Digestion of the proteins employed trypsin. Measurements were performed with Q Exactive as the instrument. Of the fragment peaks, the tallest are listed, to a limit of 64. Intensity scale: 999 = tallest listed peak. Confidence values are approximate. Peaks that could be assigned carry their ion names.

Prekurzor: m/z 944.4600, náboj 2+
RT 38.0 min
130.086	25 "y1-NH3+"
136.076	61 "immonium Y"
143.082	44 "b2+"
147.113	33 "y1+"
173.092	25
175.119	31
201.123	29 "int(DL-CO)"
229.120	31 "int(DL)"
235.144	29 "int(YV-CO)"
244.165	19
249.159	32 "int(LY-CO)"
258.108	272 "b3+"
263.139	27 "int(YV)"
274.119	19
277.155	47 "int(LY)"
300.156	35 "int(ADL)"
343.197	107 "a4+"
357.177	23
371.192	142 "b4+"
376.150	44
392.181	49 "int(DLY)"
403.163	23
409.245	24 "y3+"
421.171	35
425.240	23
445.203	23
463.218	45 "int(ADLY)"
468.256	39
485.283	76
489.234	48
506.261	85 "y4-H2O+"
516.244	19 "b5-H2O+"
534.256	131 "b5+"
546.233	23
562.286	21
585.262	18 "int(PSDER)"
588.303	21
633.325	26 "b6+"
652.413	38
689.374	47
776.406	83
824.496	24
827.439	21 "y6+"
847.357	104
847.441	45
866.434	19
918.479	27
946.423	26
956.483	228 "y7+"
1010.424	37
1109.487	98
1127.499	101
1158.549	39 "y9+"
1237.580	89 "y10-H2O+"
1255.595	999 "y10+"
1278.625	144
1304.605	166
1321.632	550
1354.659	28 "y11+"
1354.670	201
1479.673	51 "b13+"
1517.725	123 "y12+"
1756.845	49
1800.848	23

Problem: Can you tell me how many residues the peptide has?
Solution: It has 16 residues.

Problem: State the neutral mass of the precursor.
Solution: Neutral mass: 1886.905 Da; formula: (m/z − 1.00728) × 2.

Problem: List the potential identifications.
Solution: AADLYVPSDERFDYVK (confident)

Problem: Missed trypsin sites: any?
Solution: n = 1; after R11.

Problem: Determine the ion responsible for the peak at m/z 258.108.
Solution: Peak at m/z 258.108, assigned b3+: the first 3 residues (AAD), charge 1+.

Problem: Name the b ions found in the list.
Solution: b2, b3, b4, b5, b6 and b13.

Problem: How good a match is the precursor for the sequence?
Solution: The calculated m/z equals 944.4598; accordingly, the error equals +0.2 ppm.